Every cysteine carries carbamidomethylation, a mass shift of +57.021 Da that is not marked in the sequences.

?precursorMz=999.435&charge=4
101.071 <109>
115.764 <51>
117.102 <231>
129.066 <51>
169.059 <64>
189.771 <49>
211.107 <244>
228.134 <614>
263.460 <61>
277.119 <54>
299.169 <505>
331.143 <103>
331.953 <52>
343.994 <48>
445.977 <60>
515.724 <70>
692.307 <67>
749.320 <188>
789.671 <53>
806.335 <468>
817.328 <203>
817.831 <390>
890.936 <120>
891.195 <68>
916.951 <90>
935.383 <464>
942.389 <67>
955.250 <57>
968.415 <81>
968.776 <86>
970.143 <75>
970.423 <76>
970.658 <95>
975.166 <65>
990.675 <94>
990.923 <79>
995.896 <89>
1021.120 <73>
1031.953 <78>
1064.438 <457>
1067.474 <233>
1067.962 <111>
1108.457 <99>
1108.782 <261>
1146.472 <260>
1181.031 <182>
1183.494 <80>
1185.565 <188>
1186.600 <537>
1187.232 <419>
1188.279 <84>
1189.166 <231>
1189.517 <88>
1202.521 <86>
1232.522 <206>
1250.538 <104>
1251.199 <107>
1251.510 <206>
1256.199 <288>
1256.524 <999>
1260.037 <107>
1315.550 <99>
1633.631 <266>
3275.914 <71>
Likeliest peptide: VQAMQISSEKEEDDNEKRQDPGDNWEEGGGGGGGMEK picked at isotope +1
Estimated confidence: 90%
Modifications: none; Calculated monoisotopic mass: 3992.7025 Da; Bonds covered: 11 of 36; Source protein: Protein CDV3 homolog (CDV3, Q9UKY7)
Peak identities: y8 (692.307) | y9 (749.320) | y10 (806.335) | y11 (935.383) | y12 (1064.438) | y17 (1633.631) | y17^2 (817.328) | y23^2 (1202.521) | y24^2 (1260.037) | y31^3 (1108.457) | y34^3 (1232.522) | y35^3 (1256.199) | b2 (228.134) | b3 (299.169) | b20^2 (1181.031) | y24-17^2 (1251.510) | b2-17 (211.107) | internal QAM (331.143) | imm(Q) (101.071) | y17^2 isotope (817.831) | y35^3 isotope (1256.524)

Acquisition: Sample organism: Homo sapiens. Conditions of this sample: strain: HCT116; material: cells; medium: SILAC RPMI 1640 with dialysed fetal bovine serum; method: triple SILAC, Q Exactive DDA Top12 proteome. Cleaved with trypsin. Ions fragmented via HCD.